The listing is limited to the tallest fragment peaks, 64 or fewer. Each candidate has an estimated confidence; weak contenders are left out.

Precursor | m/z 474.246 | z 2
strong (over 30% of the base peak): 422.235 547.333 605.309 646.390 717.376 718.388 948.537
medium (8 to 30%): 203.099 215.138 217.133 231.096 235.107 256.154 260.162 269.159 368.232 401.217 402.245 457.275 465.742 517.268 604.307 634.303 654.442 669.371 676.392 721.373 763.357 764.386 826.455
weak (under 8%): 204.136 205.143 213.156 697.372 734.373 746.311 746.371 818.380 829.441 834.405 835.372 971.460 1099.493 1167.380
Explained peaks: 203.099 [a(2)] | 231.096 [b(2)] | 402.245 [y(3)] | 517.268 [y(4)] | 604.307 [y(5)] | 717.376 [y(6)]
Peptide call: TEISDLNR (prob. 0.98)
Molecular formula: C38H66N12O16
Calculated mass: 946.4720 Da
Explained intensity: 17%
Bonds covered: 4 of 7
Residues whose order the peaks leave open: T1-E2, L6-R8

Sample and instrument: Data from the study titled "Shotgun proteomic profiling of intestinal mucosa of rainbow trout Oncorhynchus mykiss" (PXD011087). Source organism: Oncorhynchus mykiss. Recorded for this sample: material: posterior intestinal mucosa; treatment: Yersinia ruckeri biotype 2 (A7959-11) bath exposure; time: 3 days post exposure; extract: FASP tryptic digest. Protease: trypsin. The mass spectrometer was TripleTOF 5600.